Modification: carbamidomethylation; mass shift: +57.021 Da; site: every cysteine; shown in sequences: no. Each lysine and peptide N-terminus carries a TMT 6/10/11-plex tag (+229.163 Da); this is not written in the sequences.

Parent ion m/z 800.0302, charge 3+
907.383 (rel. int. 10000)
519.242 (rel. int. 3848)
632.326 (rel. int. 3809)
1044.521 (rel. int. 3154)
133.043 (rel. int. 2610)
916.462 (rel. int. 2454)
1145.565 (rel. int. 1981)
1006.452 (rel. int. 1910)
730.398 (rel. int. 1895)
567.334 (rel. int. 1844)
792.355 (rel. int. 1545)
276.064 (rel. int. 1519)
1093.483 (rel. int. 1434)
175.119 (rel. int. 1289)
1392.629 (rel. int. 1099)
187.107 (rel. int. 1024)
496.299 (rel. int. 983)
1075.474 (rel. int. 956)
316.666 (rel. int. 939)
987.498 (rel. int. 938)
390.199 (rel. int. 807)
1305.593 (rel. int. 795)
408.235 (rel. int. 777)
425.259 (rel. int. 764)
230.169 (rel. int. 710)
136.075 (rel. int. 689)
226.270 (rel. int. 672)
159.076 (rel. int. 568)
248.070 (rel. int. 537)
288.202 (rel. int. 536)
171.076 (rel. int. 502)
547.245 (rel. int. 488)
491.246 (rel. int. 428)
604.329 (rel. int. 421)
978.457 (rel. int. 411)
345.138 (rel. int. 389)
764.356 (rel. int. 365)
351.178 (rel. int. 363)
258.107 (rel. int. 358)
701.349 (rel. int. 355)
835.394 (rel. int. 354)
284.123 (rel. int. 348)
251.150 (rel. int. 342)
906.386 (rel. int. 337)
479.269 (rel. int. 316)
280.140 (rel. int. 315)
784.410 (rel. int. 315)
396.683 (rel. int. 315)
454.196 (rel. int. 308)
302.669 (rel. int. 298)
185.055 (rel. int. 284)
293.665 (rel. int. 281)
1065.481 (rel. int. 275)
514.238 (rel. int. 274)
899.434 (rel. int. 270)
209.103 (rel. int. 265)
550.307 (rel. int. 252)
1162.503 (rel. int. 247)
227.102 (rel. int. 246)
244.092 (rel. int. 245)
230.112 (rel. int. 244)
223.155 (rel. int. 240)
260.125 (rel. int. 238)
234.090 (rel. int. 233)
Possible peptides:
* CELCDVSCTGADAYAAHIR: 0.99
Elemental formula: C95[13C]4H157N28[15N]O34S3; Explained intensity: 89%; Backbone bonds with an ion: 17 of 18; Neutral mass: 2397.069 Da; Order not shown by the fragments: D12-A13
Annotated peaks: 133.043 -> Imm-C(cam) | 136.075 -> Imm-Y | 159.076 -> int TG | 175.119 -> y1 | 187.107 -> int VS | 209.103 -> int AH | 223.155 -> int HI-CO | 230.112 -> int TGA | 230.169 -> tag ion | 244.092 -> int GAD | 248.070 -> int SC | 251.150 -> int HI | 258.107 -> int ADA | 276.064 -> int CD | 280.140 -> int AAH | 288.202 -> y2 | 345.138 -> int TGAD | 390.199 -> b1 | 408.235 -> y3-NH3 | 425.259 -> y3 | 479.269 -> y4-NH3 | 491.246 -> a2 | 496.299 -> y4 | 519.242 -> b2 | 550.307 -> y5-NH3 | 567.334 -> y5 | 604.329 -> a3 | 632.326 -> b3 | 730.398 -> y6 | 764.356 -> a4 | 784.410 -> y7-NH3 | 792.355 -> b4 | 899.434 -> y8-NH3 | 907.383 -> b5 | 916.462 -> y8 | 978.457 -> a6 | 987.498 -> y9 | 1006.452 -> b6 | 1044.521 -> y10 | 1065.481 -> a7 | 1075.474 -> b7-H2O | 1093.483 -> b7 | 1145.565 -> y11 | 1305.593 -> y12 | 1392.629 -> y13

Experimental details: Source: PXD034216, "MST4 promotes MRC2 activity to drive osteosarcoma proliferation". The sample was sourced from Homo sapiens. Sample conditions: strain: SaOS-2; material: osteosarcoma cells; tmt mix: MST4 overexpression and empty vector control, three replicates each. The digesting enzyme was trypsin. Spectra were acquired by HCD fragmentation; the instrument was Orbitrap Fusion.